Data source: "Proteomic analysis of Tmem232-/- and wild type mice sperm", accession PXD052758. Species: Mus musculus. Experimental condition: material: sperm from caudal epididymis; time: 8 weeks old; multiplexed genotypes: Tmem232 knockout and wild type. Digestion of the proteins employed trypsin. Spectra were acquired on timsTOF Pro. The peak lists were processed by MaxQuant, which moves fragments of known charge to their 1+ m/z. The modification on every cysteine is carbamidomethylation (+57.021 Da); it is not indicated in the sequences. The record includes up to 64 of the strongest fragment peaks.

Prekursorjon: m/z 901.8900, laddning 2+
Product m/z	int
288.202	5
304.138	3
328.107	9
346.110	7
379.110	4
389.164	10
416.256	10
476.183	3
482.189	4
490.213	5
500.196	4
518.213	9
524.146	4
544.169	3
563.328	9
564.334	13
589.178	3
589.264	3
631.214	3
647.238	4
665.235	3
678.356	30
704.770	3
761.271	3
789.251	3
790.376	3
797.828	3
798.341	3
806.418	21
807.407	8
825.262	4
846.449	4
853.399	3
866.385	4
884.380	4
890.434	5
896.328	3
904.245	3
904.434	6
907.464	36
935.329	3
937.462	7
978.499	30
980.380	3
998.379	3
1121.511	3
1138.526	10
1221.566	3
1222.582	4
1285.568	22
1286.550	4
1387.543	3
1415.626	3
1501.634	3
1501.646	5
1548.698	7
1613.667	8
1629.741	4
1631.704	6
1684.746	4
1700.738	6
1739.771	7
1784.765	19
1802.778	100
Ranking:
* TAESEM(ox)CATQDFQLR	99%
Mods: oxidation on M6
Chemical formula: C72H115N21O29S2
Theoretical neutral mass: 1801.7611 Da
Explained intensity: 47%
Backbone bonds with an ion: 11 of 14
Taxon: Mus musculus
Measured neutral mass: 1801.765 Da
Residues the ladder does not order: T1-E3, L14-R15
Ion assignments: 907.464 y7, 678.356 y5, 978.499 y8, 1285.568 y10, 806.418 y6, 416.256 y3, 389.164 b4, 1138.526 y9, 563.328 y4, 518.213 b5, 1613.667 y13-NH3, 1501.646 y12, 890.434 y7-NH3, 490.213 a5, 288.202 y2, 500.196 b5-H2O, 647.238 b6-H2O, 524.146 internal SEM(ox)C, 825.262 b7, 379.110 internal M(ox)CA, 761.271 b7-CH4SO, 1121.511 y9-NH3, 896.328 b8, 1221.566 y10-CH4SO, 665.235 b6